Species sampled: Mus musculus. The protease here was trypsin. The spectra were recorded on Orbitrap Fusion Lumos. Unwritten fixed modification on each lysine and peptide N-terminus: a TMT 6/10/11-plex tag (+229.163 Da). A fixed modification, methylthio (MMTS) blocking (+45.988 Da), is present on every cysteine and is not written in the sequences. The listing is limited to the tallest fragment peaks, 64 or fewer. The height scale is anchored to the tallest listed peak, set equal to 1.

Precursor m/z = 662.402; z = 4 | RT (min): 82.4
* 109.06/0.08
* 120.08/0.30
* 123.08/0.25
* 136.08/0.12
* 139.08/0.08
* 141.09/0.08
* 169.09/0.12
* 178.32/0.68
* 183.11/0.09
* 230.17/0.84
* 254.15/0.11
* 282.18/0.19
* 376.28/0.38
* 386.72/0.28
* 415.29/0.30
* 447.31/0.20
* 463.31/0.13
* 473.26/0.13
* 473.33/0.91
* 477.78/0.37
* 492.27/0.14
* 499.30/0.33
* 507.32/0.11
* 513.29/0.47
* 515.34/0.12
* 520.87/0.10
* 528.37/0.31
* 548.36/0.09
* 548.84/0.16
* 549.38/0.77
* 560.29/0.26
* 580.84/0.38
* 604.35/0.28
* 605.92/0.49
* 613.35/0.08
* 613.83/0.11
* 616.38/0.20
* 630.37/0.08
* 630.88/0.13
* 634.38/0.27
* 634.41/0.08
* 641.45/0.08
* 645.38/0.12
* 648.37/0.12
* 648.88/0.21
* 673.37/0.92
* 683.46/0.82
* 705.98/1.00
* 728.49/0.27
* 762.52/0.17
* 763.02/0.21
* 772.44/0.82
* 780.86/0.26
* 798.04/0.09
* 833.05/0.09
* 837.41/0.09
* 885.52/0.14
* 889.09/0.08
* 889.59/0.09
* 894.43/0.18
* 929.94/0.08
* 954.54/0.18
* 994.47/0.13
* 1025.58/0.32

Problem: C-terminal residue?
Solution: Lysine (K).

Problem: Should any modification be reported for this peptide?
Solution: Yes. Modification(s): phosphorylation on S8.

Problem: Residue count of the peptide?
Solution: The peptide has 19 residues.

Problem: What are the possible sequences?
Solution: AGDSIVLS(ph)AISILGKPLPK [confident, 99%]

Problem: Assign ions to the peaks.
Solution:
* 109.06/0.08 unassigned
* 120.08/0.30 unassigned
* 123.08/0.25 unassigned
* 136.08/0.12 unassigned
* 139.08/0.08 unassigned
* 141.09/0.08 unassigned
* 169.09/0.12 unassigned
* 178.32/0.68 unassigned
* 183.11/0.09 unassigned
* 230.17/0.84 tag ion
* 254.15/0.11 unassigned
* 282.18/0.19 unassigned
* 376.28/0.38 y1
* 386.72/0.28 unassigned
* 415.29/0.30 internal GK
* 447.31/0.20 unassigned
* 463.31/0.13 unassigned
* 473.26/0.13 b3
* 473.33/0.91 y2
* 477.78/0.37 unassigned
* 492.27/0.14 unassigned
* 499.30/0.33 unassigned
* 507.32/0.11 unassigned
* 513.29/0.47 unassigned
* 515.34/0.12 unassigned
* 520.87/0.10 y5^2+
* 528.37/0.31 internal LGK
* 548.36/0.09 unassigned
* 548.84/0.16 unassigned
* 549.38/0.77 y6^2+
* 560.29/0.26 b4
* 580.84/0.38 unassigned
* 604.35/0.28 unassigned
* 605.92/0.49 y7^2+
* 613.35/0.08 unassigned
* 613.83/0.11 unassigned
* 616.38/0.20 unassigned
* 630.37/0.08 unassigned
* 630.88/0.13 unassigned
* 634.38/0.27 unassigned
* 634.41/0.08 unassigned
* 641.45/0.08 internal ILGK
* 645.38/0.12 a5
* 648.37/0.12 unassigned
* 648.88/0.21 unassigned
* 673.37/0.92 b5
* 683.46/0.82 y4
* 705.98/1.00 y9^2+
* 728.49/0.27 unassigned
* 762.52/0.17 y10^2+
* 763.02/0.21 y10^2+ isotope
* 772.44/0.82 b6
* 780.86/0.26 unassigned
* 798.04/0.09 y11^2+
* 833.05/0.09 unassigned
* 837.41/0.09 unassigned
* 885.52/0.14 b7
* 889.09/0.08 y13-98^2+
* 889.59/0.09 y13-98^2+ isotope
* 894.43/0.18 unassigned
* 929.94/0.08 unassigned
* 954.54/0.18 b8-98
* 994.47/0.13 unassigned
* 1025.58/0.32 b9-98

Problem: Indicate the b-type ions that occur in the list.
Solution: b3, b4, b5, b6 and b7.